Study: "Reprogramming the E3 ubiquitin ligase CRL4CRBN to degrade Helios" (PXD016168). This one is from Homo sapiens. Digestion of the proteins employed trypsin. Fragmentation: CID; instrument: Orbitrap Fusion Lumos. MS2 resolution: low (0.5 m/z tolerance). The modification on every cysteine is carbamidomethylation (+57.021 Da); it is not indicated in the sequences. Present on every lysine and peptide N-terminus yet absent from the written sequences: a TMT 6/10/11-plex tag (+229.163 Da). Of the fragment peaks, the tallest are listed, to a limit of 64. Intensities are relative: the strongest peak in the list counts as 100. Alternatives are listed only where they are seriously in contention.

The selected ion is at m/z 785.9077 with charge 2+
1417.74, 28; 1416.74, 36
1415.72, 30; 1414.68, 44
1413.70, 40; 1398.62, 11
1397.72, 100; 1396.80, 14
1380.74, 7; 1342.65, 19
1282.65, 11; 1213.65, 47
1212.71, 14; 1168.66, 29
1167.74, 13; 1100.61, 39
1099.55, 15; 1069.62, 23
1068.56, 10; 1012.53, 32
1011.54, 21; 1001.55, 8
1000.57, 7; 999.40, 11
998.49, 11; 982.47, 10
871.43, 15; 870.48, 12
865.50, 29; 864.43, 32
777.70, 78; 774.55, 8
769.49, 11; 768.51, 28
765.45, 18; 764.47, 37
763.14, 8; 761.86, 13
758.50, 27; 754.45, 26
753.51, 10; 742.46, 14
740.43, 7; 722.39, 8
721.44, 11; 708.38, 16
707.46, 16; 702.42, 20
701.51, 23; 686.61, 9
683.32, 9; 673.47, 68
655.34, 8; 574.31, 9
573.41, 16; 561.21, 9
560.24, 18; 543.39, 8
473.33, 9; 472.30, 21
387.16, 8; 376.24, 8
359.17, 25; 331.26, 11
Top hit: ELTQYFGVNDR
Probability: 99%
Also possible: none close
Modifications: only the fixed ones
Share of listed intensity explained: 34%
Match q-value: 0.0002
Protein's organism: Homo sapiens
Stretches of unproven order: N9-D10
Marked peaks:
- 331.26: a1
- 359.17: b1
- 387.16: y3-NH3
- 472.30: b2
- 473.33: b2 13C
- 543.39: y5-NH3
- 560.24: y5
- 573.41: b3
- 673.47: a4
- 683.32: b4-H2O
- 701.51: b4
- 707.46: y6
- 777.70: p-NH3 2+
- 864.43: b5
- 870.48: y7
- 998.49: y8
- 1011.54: b6
- 1068.56: b7
- 1099.55: y9
- 1167.74: b8
- 1212.71: y10
- 1396.80: b10